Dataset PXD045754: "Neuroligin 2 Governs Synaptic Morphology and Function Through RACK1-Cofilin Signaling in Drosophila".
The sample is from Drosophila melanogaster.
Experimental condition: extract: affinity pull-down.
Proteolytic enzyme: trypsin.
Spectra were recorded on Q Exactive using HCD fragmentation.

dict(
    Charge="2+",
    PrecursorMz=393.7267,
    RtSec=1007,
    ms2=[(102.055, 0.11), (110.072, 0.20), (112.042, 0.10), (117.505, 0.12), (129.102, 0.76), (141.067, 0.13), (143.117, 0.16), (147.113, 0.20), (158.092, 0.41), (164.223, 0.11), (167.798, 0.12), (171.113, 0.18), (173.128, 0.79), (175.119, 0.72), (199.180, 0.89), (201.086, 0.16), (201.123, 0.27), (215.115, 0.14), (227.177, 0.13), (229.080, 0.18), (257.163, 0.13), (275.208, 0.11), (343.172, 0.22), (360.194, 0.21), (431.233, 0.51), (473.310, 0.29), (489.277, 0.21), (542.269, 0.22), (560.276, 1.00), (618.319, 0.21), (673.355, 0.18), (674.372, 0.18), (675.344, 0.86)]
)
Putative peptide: IIEAAGGR (99%)
Monoisotopic mass: 785.4396 Da
Precursor mass error: -0.9 ppm
Intensity explained: 48%
Bonds covered: 5 of 7
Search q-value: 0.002
Order taken from the database: A5-G7
Labelled peaks:
175.119 → y1
360.194 → y4
431.233 → y5
560.276 → y6
673.355 → y7
227.177 → b2
158.092 → y1-NH3
215.115 → y2-NH3
343.172 → y4-NH3
542.269 → y6-H2O
199.180 → a2
201.086 → int(EA)
102.055 → imm(E)